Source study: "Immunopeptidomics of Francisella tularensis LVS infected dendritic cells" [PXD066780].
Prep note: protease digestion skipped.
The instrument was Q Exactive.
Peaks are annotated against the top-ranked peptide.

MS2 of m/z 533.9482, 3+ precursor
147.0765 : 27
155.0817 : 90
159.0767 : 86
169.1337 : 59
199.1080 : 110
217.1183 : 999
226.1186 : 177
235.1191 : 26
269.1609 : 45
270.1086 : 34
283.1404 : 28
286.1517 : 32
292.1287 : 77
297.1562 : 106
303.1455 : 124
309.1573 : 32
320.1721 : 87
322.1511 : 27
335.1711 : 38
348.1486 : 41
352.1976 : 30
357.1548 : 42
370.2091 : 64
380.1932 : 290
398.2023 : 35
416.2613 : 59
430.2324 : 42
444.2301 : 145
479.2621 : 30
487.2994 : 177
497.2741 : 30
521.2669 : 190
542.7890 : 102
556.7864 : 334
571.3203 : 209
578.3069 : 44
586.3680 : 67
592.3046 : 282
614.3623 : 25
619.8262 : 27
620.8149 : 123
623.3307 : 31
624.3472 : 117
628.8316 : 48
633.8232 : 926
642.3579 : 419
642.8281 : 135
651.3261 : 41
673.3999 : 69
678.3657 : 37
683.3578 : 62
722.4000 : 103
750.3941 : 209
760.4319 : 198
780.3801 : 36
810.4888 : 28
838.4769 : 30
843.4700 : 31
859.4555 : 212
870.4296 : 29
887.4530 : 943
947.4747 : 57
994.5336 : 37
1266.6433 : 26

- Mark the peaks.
  y_2+ 217.1183, b_2+ 320.1721, b_5+ 651.3261, b_6+ 750.3941, b_7+ 887.4530, b_7++ 444.2301, b_9++ 521.2669, b_10++ 556.7864, b_11++ 592.3046, b_12++ 642.8281, y_2-H2O+ 199.1080, b_2-NH3+ 303.1455, b_7-NH3+ 870.4296, b_12-H2O+ 1266.6433, b_12-H2O++ 633.8232, b_13-H2O++ 683.3578, a_5+ 623.3307, a_6+ 722.4000, a_7+ 859.4555, int PG 155.0817, int PGA 226.1186, int HP 235.1191, int PGAA 297.1562, int PGAAT 398.2023, int PGAATV 497.2741

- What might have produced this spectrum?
  YRPSFVHPGAATVPT
Certainty: very strong, 99%

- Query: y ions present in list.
  y2.

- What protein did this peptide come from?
  DAZ-associated protein 2 (Dazap2, Q9DCP9, Mus musculus), residues 46 to 60.